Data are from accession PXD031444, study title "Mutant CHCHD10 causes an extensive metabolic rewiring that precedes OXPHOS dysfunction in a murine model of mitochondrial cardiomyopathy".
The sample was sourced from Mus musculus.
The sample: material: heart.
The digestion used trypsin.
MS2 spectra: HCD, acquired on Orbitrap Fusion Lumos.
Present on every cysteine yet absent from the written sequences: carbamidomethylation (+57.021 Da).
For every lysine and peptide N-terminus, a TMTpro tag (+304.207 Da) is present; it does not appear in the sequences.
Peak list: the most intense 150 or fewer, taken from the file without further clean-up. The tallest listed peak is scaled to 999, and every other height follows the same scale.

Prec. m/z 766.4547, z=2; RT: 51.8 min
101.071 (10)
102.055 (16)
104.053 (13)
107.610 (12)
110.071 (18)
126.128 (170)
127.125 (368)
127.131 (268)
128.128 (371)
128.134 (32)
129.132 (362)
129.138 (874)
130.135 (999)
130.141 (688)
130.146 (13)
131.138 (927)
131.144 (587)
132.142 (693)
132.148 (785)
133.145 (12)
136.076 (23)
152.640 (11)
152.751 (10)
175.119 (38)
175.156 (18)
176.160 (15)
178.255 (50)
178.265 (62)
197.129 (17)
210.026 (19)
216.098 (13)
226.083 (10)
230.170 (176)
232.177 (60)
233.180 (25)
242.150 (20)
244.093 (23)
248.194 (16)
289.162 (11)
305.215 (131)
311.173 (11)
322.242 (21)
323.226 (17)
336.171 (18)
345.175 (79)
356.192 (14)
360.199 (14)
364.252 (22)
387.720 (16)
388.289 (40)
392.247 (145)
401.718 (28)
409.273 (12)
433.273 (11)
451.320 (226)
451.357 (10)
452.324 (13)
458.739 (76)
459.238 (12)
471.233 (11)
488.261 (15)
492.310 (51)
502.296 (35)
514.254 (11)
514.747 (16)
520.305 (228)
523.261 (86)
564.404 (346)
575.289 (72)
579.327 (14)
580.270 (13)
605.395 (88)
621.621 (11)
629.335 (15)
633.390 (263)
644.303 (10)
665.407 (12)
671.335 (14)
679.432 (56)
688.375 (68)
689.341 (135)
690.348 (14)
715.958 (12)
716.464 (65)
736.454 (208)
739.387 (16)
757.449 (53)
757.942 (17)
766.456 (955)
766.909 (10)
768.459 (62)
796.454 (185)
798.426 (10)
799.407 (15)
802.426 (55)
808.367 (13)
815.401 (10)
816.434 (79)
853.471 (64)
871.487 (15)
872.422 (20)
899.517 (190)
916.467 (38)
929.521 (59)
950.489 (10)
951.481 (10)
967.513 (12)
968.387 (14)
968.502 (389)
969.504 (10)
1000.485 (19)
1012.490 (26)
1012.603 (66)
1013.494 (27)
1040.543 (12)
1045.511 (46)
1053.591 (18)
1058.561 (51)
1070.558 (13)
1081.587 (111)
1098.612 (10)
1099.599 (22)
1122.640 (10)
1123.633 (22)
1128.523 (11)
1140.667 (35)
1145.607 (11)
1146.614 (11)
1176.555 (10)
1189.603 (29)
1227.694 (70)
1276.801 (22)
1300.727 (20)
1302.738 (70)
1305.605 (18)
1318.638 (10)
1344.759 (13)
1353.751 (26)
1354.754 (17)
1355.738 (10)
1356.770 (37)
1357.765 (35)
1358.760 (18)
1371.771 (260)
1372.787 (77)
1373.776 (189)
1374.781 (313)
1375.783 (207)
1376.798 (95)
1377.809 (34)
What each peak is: 451.320 is y1 +K, 564.404 is y2 +L, 679.432 is y3 +D, 736.454 is y4 +G, 899.517 is y5 +Y, 1012.603 is y6 +L, 1140.667 is y7 +Q, 392.247 is b1 +S, 520.305 is b2 +Q, 633.390 is b3 +L, 796.454 is b4 +Y, 853.471 is b5 +G, 968.502 is b6 +D, 1081.587 is b7 +L, 1122.640 is y7-H2O, 1123.633 is y7-NH3, 502.296 is b2-H2O, 950.489 is b6-H2O, 951.481 is b6-NH3, 364.252 is a1, 492.310 is a2, 605.395 is a3, 768.459 is a4, 1053.591 is a7, 757.449 is parent-H2O^2, 766.456 is parent^2, 242.150 is QL internal, 101.071 is imm Q, 136.076 is imm Y, 305.215 is whole tag, 126.128 is reporter ion, 127.125 is reporter ion, 127.131 is reporter ion, 128.128 is reporter ion, 128.134 is reporter ion, 129.132 is reporter ion, 129.138 is reporter ion, 130.135 is reporter ion, 130.141 is reporter ion, 130.146 is reporter ion, 131.138 is reporter ion, 131.144 is reporter ion, 132.142 is reporter ion, 132.148 is reporter ion, 133.145 is reporter ion, 452.324 is y1 iso1, 969.504 is b6 iso1
Hits: {"SQLYGDLK": "99%"}
Molecular formula: C57[13C]14H116N12[15N]4O20; Matched intensity: 75%; Protein match: Succinate dehydrogenase [ubiquinone] flavoprotein subunit, mitochondrial (Sdha, Q8K2B3); Organism: Mus musculus; Precursor neutral mass: 1530.895 Da; Cleavage: one end was not made by the enzyme; Residues whose order the peaks leave open: none